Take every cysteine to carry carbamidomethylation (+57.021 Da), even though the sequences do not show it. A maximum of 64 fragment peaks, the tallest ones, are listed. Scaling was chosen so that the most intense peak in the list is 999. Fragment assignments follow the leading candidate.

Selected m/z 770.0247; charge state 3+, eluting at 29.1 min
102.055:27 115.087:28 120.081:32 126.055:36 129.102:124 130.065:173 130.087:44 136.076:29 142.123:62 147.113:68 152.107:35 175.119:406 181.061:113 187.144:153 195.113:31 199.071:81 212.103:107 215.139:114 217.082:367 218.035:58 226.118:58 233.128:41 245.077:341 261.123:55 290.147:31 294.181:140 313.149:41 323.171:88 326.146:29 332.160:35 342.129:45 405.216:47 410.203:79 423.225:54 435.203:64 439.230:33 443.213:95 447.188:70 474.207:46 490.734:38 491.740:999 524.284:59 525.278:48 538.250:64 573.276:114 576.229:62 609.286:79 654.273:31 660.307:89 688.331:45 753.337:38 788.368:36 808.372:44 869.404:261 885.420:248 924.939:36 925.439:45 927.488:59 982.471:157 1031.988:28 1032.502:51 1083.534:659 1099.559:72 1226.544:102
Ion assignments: 102.055 is immonium E | 120.081 is immonium F | 175.119 is y1 | 290.147 is y2 | 313.149 is internal PQS | 323.171 is internal PPQ | 342.129 is internal DEP | 410.203 is internal PPQS | 443.213 is y7 2+ | 491.740 is y8 2+ | 573.276 is y4 | 660.307 is y5 | 788.368 is y6 | 885.420 is y7 | 982.471 is y8 | 1226.544 is y10
ID: QARHFWQQDEPPQSPWDR (confidence 0.90)
Mods: none; Monoisotopic mass: 2307.0570 Da; Error: -2.0 ppm; Intensity explained: 37%; Protein match: Apolipoprotein A-I (APOA1, P02647); Location: 17-34; Protein's organism: Homo sapiens; Order taken from the database: Q1-Q8, D9-E10, P15-W16

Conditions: The biological material was derived from Homo sapiens. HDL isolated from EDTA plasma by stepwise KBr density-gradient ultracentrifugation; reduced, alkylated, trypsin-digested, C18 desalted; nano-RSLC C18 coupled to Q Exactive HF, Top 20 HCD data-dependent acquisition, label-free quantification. Sample conditions: material: HDL from plasma; clinical group: hemodialysis, non-diabetic. The enzyme used for digestion was trypsin.